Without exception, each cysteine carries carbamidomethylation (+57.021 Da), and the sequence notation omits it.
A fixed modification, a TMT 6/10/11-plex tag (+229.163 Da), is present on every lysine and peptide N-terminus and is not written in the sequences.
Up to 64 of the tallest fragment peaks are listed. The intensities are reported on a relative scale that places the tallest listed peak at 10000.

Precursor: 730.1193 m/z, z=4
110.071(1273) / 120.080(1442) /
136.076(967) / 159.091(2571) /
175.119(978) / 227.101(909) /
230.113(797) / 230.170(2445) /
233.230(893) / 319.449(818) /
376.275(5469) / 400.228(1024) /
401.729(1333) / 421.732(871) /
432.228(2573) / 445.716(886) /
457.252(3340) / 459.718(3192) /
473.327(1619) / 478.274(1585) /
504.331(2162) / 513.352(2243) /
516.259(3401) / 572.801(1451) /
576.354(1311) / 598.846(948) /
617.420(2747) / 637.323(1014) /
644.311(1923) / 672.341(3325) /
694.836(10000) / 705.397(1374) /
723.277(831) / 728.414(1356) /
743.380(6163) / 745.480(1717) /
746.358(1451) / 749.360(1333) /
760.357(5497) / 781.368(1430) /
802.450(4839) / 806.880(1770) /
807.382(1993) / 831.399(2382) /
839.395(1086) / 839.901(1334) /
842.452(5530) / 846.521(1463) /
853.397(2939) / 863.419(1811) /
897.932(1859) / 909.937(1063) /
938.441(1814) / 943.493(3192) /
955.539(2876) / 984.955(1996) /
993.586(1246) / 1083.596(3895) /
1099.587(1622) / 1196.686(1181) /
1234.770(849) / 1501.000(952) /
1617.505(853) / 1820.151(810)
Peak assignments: 175.119 (y1+ +R); 400.228 (y4+ +PAG); 457.252 (y5+ +G); 672.341 (y7+ +SQ); 743.380 (y8+ +A); 842.452 (y9+ +V); 421.732 (y9++); 943.493 (y10+ +T); 1099.587 (y12+ +GV); 432.228 (b2+ +SD); 644.311 (b4+ +PD); 781.368 (b5+ +H); 459.718 (b6++ +H); 516.259 (b7++ +I); 572.801 (b8++ +I); 637.323 (b9++ +E); 694.836 (b10++ +D); 760.357 (b11++ +M); 853.397 (b12++ +W); 909.937 (b13++ +L); 938.441 (b14++ +G); 110.071 (imm(H)); 159.091 (imm(W)); 230.170 (cleaved tag)
What it could be:
1. SDPDHHIIEDMWLGVTVASQGPAGR	0.99
Chemical formula: C124[13C]4H198N35[15N]O40S
Mass error: +3.1 ppm
Share of listed intensity explained: 50%
Cleavages seen: 19 of 24
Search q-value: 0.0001
Protein match: Integrin subunit alpha 3 (ITGA3, A0ABI7Z194)
Taxon: Felis catus
Order not shown by the fragments: S1-D2, P3-D4, S19-Q20, P22-G24

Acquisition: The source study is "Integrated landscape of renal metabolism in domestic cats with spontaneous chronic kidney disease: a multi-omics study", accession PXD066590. The specimen is from Felis catus. Conditions of this sample: material: kidney medulla. Digestion of the proteins employed trypsin. For these measurements the instrument was Orbitrap Fusion Lumos.